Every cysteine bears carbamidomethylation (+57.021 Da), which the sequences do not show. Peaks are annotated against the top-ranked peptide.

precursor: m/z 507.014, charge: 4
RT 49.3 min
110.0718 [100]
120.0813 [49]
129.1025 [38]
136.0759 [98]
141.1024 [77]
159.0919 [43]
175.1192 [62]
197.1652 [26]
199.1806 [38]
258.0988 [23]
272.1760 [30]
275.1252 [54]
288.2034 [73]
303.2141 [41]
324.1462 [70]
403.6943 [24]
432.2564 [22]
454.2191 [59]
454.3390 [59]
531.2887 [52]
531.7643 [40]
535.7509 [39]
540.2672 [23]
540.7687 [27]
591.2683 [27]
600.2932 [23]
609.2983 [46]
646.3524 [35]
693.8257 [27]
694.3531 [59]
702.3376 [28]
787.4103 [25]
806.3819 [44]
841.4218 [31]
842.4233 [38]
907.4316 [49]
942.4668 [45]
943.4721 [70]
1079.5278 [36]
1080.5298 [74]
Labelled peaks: 175.12 -> y1, 303.21 -> y2, 432.26 -> y3, 646.35 -> y5, 806.38 -> y6, 403.69 -> y6²⁺, 907.43 -> y7, 454.22 -> y7²⁺, 535.75 -> y8²⁺, 454.34 -> b4, 591.27 -> y9-H2O²⁺, 136.08 -> immonium Y
Best candidate: KVILLDGSEYTCDVEKR (prob. 99%)
Elemental formula: C87H145N23O30S; Backbone bonds with an ion: 8 of 16; Taxon: Homo sapiens; Precursor neutral mass: 2024.027 Da

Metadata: Origin (species): Homo sapiens. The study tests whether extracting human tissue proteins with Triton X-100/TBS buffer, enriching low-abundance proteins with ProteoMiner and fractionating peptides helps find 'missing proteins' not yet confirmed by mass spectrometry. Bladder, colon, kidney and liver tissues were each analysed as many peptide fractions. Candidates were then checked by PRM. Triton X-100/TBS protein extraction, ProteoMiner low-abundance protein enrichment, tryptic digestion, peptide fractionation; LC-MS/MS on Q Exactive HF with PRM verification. Experimental condition: material: kidney tissue; method: LC-MS/MS, Q Exactive HF. How were the ions fragmented? By HCD.